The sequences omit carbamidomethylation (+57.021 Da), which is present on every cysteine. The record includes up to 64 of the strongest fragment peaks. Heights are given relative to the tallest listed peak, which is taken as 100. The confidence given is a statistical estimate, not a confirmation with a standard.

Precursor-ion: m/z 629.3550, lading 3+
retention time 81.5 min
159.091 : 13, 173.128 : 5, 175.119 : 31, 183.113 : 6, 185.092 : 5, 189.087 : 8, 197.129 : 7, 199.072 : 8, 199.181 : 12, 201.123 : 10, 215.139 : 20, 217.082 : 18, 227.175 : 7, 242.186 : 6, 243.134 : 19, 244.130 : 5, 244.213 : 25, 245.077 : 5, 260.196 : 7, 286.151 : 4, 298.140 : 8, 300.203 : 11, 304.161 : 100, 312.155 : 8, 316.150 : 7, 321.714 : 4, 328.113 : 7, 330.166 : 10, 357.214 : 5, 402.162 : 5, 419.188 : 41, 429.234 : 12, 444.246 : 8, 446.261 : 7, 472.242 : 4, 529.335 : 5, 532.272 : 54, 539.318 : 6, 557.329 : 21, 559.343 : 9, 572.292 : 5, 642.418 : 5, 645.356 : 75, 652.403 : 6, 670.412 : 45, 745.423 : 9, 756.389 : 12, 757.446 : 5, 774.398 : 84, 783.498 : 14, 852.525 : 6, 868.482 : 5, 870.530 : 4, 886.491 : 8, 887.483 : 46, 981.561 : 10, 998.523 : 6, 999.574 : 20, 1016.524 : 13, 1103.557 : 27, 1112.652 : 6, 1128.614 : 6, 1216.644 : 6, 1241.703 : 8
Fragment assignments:
173.13,internal SL-CO
175.12,y1
183.11,internal SL-H2O
189.09,internal SE-CO
199.07,internal SE-H2O
199.18,internal LI-CO
201.12,internal SL
215.14,internal EL-CO
217.08,internal SE
227.18,internal LI
242.19,b2
243.13,internal EL
244.13,internal KD
245.08,internal DE
286.15,y2-H2O
298.14,internal DSL-H2O
304.16,y2
312.16,internal LSE-H2O
316.15,internal DSL
330.17,internal LSE
357.21,b3
402.16,y3-NH3
419.19,y3
429.23,internal DSLI
444.25,b4
529.34,a5
532.27,y4
539.32,b5-H2O
557.33,b5
642.42,a6
645.36,y5
652.40,b6-H2O
670.41,b6
756.39,y6-H2O
774.40,y6
783.50,b7
852.53,b8-H2O
870.53,b8
887.48,y7
981.56,b9-H2O
998.52,y8-H2O
999.57,b9
1016.52,y8
1103.56,y9
1112.65,b10
1216.64,y10
1241.70,b11
ID: IKDSLILSELELIDER
P(correct): 0.99
Modifications: none; Formula: C83H144N20O29; Backbone bonds with an ion: 14 of 15; Source protein: Malate dehydrogenase (EHI_067860, A0A8U0WPL4); Protein positions: 310-325

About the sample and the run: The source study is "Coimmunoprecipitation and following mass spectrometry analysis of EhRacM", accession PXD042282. Taxon: Entamoeba histolytica HM-1:IMSS. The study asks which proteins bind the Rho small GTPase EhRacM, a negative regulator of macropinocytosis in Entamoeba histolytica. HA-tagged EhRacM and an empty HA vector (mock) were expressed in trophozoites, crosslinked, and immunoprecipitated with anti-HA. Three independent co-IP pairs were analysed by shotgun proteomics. Conditions of this sample: strain: HM-1:IMSS; material: trophozoites; genotype: empty vector (pEhEx-HA mock); treatment: DSP crosslinking; medium: BIS medium; extract: anti-HA co-immunoprecipitation eluate. Digested with trypsin. MS instrument: Orbitrap Fusion Lumos.